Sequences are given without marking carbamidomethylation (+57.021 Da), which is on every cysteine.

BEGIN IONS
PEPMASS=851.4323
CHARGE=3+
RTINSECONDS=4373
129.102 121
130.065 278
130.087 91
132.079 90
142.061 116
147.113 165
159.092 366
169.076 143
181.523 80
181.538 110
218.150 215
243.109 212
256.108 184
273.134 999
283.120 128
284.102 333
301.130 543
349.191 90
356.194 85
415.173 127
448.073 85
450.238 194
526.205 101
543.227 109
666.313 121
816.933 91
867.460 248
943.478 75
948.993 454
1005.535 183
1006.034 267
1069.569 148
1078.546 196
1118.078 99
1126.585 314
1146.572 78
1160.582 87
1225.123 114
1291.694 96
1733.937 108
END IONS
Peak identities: 147.113 = y1 +K, 218.150 = y2 +A, 349.191 = y3 +M, 450.238 = y4 +T, 666.313 = y6 +SE, 1078.546 = y10, 816.933 = y15++, 867.460 = y16++ +T, 948.993 = y17++ +Y, 1005.535 = y18++ +L, 1069.569 = y19++ +Q, 1126.585 = y20++ +N, 301.130 = b2 +NW, 415.173 = b3 +N, 543.227 = b4 +Q, 129.102 = y1-H2O, 130.087 = y1-NH3, 1118.078 = y20-NH3++, 283.120 = b2-H2O, 284.102 = b2-NH3, 526.205 = b4-NH3, 273.134 = a2, 243.109 = internal NQ, 356.194 = internal NQL, 159.092 = immonium W, 1006.034 = y18++ isotope
Candidates:
1) NWNQLYTEVLGRPTTLSETMAK 99%
Modifications: none | Precursor error: +0.4 ppm | Protein match: UDP-glucuronosyltransferase (Ugt2b34, Q8K154) | Protein positions: 234-255 | Taxon: Mus musculus | Neutral mass: 2551.275 Da

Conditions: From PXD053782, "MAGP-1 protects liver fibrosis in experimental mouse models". The sample analysed here came from Mus musculus. Sample conditions: material: liver extracellular matrix scaffold; genotype: wild type (Mfap2+/+ littermate); treatment: carbon tetrachloride (CCl4) injection; time: 8 weeks of CCl4; extract: decellularized insoluble matrix, in-solution digest. The peptides result from digestion with trypsin. Measured on LTQ Orbitrap Elite (HCD).